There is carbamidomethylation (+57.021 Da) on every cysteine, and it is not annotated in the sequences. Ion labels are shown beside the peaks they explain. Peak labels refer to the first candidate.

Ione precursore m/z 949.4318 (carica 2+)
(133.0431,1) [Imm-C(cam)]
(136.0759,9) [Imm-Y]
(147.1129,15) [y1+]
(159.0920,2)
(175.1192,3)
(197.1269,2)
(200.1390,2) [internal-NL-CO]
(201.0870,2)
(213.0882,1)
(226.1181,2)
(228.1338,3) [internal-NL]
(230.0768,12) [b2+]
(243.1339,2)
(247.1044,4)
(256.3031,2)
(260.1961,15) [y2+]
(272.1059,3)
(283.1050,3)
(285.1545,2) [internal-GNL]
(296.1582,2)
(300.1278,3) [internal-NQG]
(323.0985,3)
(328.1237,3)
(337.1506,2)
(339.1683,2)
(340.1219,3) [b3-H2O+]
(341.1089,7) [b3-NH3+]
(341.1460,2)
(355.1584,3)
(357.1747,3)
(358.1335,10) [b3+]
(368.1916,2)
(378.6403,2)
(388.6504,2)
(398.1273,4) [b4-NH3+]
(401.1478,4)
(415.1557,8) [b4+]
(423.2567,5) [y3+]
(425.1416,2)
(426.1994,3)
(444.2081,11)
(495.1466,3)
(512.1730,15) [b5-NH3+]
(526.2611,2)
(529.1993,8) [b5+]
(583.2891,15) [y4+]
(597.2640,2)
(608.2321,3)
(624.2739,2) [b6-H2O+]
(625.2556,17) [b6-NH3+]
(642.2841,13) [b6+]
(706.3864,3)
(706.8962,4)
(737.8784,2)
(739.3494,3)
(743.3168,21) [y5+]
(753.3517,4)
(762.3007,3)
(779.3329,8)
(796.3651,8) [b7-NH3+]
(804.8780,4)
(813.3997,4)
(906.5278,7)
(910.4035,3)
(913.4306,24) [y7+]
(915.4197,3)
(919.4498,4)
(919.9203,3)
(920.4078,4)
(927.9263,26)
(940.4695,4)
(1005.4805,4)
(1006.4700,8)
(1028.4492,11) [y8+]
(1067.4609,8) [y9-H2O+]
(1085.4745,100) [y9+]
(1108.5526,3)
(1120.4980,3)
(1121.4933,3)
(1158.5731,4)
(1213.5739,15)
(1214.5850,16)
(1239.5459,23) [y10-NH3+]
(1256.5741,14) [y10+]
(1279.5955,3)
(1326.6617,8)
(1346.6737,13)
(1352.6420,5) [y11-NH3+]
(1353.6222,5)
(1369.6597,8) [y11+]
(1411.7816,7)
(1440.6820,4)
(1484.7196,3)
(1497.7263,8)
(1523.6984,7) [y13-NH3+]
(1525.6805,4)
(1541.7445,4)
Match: DNQGNLK[Carbamyl]GDGLCCYLK (confidence 99%)
PTMs: carbamylation on K7; Molecular formula: C77H124N24O28S2; Precursor mass error: +1.7 ppm; Protein match: 17S U2 SnRNP complex component HTATSF1 (HTATSF1, O43719); Neutral mass: 1896.849 Da; Residues whose order the peaks leave open: D1-N2, G10-L11

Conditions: Biological source: Homo sapiens. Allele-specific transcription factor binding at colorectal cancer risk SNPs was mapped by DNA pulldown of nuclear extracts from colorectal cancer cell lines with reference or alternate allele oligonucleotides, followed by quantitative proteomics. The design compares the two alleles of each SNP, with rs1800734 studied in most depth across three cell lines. Experimental condition: strain: LoVo. Proteins were cut into peptides with trypsin. Fragmentation by HCD.